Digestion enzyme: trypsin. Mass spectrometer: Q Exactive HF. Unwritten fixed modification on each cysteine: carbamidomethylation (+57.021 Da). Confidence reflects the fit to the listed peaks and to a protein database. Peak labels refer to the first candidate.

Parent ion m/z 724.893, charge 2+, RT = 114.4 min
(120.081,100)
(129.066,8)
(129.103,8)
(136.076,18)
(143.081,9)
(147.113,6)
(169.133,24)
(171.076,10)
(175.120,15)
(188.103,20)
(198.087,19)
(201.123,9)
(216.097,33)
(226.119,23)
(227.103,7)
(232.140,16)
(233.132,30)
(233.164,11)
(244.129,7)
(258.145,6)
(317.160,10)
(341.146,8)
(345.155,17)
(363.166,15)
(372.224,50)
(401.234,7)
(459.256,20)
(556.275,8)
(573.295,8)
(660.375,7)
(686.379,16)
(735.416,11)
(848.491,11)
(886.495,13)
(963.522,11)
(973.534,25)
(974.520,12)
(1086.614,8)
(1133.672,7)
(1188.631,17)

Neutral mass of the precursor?
It is 1447.771 Da, since (m/z − 1.00728) × 2 gives that value.

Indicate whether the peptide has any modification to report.
Nope.

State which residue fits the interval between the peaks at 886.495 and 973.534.
The gap amounts to 87.039; the matching residue is serine (S) at residue mass 87.032.

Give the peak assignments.
147.113: y1, 372.224: y3, 459.256: y4, 573.295: y5, 686.379: y6, 886.495: y8, 973.534: y9, 1086.614: y10, 216.097: b2, 363.166: b3, 129.103: y1-H2O, 258.145: y2-NH3, 556.275: y5-NH3, 198.087: b2-H2O, 345.155: b3-H2O, 188.103: a2, 201.123: LS internal, 226.119: PQ internal, 120.081: F immonium

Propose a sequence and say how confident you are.
NTFLSSILNSPQK (99%)